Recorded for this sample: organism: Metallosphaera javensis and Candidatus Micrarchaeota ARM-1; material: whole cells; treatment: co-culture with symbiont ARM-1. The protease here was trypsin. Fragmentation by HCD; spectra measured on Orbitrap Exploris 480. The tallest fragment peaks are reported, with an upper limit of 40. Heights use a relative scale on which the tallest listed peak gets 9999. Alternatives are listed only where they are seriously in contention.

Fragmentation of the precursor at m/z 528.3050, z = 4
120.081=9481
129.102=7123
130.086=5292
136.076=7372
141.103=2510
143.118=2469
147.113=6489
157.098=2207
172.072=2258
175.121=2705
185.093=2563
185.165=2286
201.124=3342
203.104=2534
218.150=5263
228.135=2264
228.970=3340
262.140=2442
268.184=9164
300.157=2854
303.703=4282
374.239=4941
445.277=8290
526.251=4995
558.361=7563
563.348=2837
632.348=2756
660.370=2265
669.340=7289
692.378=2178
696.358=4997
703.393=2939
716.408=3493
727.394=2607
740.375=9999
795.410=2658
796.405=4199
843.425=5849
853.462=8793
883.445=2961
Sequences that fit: {"AN[+0.9840]LFIRPKPGTDAAVLAGVAK": "90%"}
PTMs: deamidation on N2 | Mass error: -1.8 ppm | Cleavages seen: 8 of 20 | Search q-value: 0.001 | Precursor neutral mass: 2109.191 Da | Stretches of unproven order: A1-L3, F4-R6, P7-A14, G18-V19
Matched peaks: Imm-F = 120.081 | y1-H2O = 129.102 | y1-NH3 = 130.086 | y1 = 147.113 | y2-NH3 = 201.124 | y2 = 218.150 | int AGV = 228.135 | b3 = 300.157 | y4 = 374.239 | y5 = 445.277 | y6 = 558.361 | b6 = 716.408 | b14 2+ = 727.394